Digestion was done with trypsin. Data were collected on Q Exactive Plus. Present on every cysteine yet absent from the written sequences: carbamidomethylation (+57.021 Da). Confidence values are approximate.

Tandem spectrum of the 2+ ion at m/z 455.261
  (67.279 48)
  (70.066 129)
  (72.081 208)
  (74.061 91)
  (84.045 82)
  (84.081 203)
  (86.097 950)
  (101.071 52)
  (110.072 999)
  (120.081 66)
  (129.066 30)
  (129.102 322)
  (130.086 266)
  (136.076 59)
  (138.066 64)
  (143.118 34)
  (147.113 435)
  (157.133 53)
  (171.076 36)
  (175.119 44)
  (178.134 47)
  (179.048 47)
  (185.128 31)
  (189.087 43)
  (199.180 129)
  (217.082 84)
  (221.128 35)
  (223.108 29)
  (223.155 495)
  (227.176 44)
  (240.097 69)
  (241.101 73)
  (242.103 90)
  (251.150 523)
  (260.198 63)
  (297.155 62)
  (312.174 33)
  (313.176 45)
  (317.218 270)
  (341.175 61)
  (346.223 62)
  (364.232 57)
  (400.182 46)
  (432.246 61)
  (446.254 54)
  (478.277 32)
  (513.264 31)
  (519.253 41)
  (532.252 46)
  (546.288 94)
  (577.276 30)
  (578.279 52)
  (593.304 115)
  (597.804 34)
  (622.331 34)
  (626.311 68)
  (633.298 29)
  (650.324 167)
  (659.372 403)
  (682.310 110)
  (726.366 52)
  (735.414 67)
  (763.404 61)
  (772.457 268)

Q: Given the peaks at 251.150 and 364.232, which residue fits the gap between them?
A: Measured gap 113.082 versus residue mass 113.084: a match to leucine or isoleucine (L/I).

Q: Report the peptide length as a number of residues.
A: 8 residues.

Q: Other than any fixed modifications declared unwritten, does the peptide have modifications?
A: No, nothing to report.

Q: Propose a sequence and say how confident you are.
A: HLIDNVAK
Assignment confidence: probable, 85%
Competing matches: HLINDVAK - unlikely, 10%
The order of two neighbouring residues is in doubt.

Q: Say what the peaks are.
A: {"immonium H": 110.07, "immonium L/I": 86.10, "b2": 251.15, "a2": 223.16, "y1": 147.11, "y6": 659.37, "y1-H2O": 129.10, "y3": 317.22, "y7": 772.46, "y1-NH3": 130.09, "immonium V": 72.08, "immonium K-NH3": 84.08, "internal LI-CO": 199.18, "b5": 593.30, "y5": 546.29, "a7": 735.41, "b3-H2O": 346.22, "b5²⁺": 297.16, "b7": 763.40, "b3": 364.23, "precursor-H2O²⁺": 446.25, "internal DNVA": 400.18, "internal LI": 227.18}

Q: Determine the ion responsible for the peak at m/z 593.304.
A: The identity of the m/z 593.304 peak is b5: the first 5 residues (HLIDN), charge 1+.

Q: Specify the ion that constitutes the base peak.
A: m/z: 110.072 | Ion: immonium H | Description: the immonium ion of histidine

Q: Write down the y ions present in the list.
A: y1, y3, y5, y6 and y7.